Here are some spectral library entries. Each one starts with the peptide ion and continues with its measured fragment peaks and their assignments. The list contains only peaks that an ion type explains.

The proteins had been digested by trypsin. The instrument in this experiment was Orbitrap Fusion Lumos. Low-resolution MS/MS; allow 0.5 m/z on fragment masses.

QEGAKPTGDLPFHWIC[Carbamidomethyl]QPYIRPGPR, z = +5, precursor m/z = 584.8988
110.09[35.1] (immonium H)
159.06[11.8] (immonium W)
241.07[10.9] (b2-NH3)
272.18[8.2] (y2)
297.14[7.8] (b3-H2O)
368.18[8.1] (b4-H2O)
426.29[9.8] (y4)
478.48[31.4] (y8++)
496.24[7.1] (b5-H2O)
499.20[7.5] (b10++)
560.90[45.8] (y13+++)
581.56[23.2] (precursor-H2O^5)
622.64[48.6] (y10++)
642.24[38.4] (y15+++)
678.81[42.7] (y11++)
679.66[59.2] (y16+++)
680.96[11.1] (b13-H2O++)
772.13[100.0] (y12++)
803.42[28.7] (y20+++)
840.75[36.2] (y13++)
867.29[14.8] (b9-NH3)
962.85[10.9] (y15++)
Probability correct: 99%